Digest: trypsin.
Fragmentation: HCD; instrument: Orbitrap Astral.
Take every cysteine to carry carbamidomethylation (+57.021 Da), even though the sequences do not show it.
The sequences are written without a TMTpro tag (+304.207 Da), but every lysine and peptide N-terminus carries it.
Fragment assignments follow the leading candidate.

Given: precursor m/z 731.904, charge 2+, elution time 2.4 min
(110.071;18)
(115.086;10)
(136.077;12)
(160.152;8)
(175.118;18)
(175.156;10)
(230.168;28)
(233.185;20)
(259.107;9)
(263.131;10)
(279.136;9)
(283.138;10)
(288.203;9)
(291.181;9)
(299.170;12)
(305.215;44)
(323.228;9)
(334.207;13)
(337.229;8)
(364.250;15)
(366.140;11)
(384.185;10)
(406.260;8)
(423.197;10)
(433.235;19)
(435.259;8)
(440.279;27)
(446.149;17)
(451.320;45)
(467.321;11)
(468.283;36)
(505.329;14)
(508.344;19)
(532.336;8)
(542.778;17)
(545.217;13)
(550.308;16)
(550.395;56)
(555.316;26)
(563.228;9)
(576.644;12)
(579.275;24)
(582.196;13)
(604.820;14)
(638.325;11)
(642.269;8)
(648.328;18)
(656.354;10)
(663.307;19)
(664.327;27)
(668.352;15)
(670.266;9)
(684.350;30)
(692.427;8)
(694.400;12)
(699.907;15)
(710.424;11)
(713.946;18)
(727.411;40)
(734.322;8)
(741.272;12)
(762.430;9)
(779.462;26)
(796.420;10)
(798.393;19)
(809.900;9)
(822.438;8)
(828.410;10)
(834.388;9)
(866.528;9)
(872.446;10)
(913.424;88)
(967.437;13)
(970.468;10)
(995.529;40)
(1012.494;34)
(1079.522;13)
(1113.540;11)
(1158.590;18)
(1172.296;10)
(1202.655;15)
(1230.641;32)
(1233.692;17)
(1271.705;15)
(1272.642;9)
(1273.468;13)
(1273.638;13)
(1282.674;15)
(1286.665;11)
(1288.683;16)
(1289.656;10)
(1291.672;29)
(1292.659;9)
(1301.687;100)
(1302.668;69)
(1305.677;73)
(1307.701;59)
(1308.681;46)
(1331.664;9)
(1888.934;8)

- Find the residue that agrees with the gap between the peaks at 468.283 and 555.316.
  They sit 87.033 apart, and that matches serine (S) (residue mass 87.032).

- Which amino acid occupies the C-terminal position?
  Lysine, i.e. K.

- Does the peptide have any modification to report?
  None.

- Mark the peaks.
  [(451.32, "y1 +K"), (550.40, "y2 +V"), (779.46, "y4 +ND"), (995.53, "y6 +SE"), (468.28, "b1 +Y"), (555.32, "b2 +S"), (684.35, "b3 +E"), (798.39, "b4 +N"), (913.42, "b5 +D"), (1012.49, "b6 +V"), (762.43, "y4-NH3"), (440.28, "a1"), (656.35, "a3"), (446.15, "SEND internal"), (136.08, "Y immonium"), (305.22, "whole tag")]

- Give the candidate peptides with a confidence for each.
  {"YSENDVK": "99%"}

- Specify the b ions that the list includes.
  b1, b2, b3, b4, b5 and b6.